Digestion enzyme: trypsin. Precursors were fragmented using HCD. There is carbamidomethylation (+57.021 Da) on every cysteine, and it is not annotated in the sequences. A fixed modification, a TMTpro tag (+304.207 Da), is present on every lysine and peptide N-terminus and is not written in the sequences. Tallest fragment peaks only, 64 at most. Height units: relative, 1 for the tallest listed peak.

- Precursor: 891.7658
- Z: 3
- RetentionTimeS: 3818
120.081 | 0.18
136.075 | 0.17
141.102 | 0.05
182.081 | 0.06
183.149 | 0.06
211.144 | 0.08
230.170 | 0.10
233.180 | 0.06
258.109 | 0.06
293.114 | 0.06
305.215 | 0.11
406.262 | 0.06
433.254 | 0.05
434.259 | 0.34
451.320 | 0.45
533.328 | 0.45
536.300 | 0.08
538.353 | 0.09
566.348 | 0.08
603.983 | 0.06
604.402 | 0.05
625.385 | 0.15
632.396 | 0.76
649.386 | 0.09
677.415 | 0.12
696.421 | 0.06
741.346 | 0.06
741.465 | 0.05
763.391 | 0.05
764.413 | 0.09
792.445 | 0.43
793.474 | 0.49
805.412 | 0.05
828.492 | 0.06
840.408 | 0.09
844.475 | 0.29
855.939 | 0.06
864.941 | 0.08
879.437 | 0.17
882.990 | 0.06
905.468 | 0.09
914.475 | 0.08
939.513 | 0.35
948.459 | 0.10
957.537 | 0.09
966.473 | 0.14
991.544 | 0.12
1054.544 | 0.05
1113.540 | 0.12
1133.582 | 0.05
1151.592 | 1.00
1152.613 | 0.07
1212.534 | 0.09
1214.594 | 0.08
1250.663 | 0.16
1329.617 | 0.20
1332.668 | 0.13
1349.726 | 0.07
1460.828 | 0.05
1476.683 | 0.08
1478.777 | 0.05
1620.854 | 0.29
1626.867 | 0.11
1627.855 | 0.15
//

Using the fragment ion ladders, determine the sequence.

For the precursor at m/z 891.7658 in charge state 3+, the neutral mass is 2672.276 Da.

The y ions, taken from the C-terminus, build up from water plus a proton (19.018):
y1 451.320: +432.302 = K(+304.21)
y2 538.353: +87.033 = S
y3 625.385: +87.032 = S
y4 696.421: +71.036 = A
y5 793.474: +97.053 = P
From: last y ion; to: whole peptide (MH+); difference: 1879.81 = a gap of unknown composition

b series read N-terminus first; origin at a proton (1.007):
b(n) 536.300: +535.293 = a gap consistent with A + C(+57.02), after taking off the terminal +304.21
b(n) 649.386: +113.086 = L/I
b(n) 764.413: +115.027 = D
b(n) 879.437: +115.024 = D
b(n) 966.473: +87.036 = S
b(n) 1113.540: +147.067 = F
b(n) 1214.594: +101.054 = T
b(n) 1329.617: +115.023 = D
b(n) 1476.683: +147.066 = F

Across the two ladders, b 1476.683 to the complement of y 793.474: 404.13 = a gap of unknown composition

Putting the steps together: [535.293]LDDSFTDF[404.13]PASSK. This is not a full sequence. L = Leu or Ile.

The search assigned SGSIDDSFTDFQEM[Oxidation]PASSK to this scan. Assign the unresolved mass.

- [TMTpro]-SGS: calculated 535.293, observed 535.293
- QEM[Oxidation]: calculated 404.137, observed 404.13
Whole peptide: calculated 2672.277 Da, measured 2672.276.

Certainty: 99%
Peak labels: 793.474 [y5], 451.320 [y1], 1329.617 [b10], 120.081 [F immonium], 879.437 [b6], 625.385 [y3], 966.473 [b7], 1113.540 [b8], 305.215 [cleaved tag], 948.459 [b7-H2O], 538.353 [y2], 649.386 [b4], 764.413 [b5], 1476.683 [b11], 1214.594 [b9], 536.300 [b3], 696.421 [y4]
Probably mixed in: EVVPDFPEDK, charge 2, m/z 891.99; its peaks: 533.328 [b2], 566.348 [y2], 632.396 [b3], 792.445 [y4], 844.475 [b5], 939.513 [y5], 991.544 [b6], 1054.544 [y6], 1151.592 [y7], 1250.663 [y8], 1332.668 [b9], 1349.726 [y9]